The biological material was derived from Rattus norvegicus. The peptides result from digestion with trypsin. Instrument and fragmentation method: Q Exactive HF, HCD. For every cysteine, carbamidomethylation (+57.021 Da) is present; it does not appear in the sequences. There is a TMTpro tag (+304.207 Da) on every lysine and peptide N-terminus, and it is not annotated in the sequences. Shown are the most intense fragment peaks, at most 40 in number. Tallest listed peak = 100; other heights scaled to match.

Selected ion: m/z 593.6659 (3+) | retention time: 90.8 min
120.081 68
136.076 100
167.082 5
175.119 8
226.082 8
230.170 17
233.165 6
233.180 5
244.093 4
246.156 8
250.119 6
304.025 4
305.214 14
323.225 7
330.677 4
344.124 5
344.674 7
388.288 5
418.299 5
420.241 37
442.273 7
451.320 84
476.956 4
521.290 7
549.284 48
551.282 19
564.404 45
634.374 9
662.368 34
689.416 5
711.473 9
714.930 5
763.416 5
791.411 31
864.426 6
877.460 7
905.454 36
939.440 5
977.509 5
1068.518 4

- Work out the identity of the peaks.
  451.320 y1 +K, 564.404 y2 +I, 711.473 y3 +F, 420.241 b1 +D, 549.284 b2 +E, 662.368 b3 +L, 791.411 b4 +E, 905.454 b5 +N, 1068.518 b6 +Y, 521.290 a2, 634.374 a3, 763.416 a4, 877.460 a5, 226.082 int EN-H2O, 244.093 int EN, 120.081 F immonium, 136.076 Y immonium, 305.214 whole tag

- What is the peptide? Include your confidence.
  DELENYFIK [99%]

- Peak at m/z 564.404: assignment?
  The peak at m/z 564.404 is assigned to y2, which represents the last 2 residues (IK), charge 1+.

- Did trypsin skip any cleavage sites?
  None.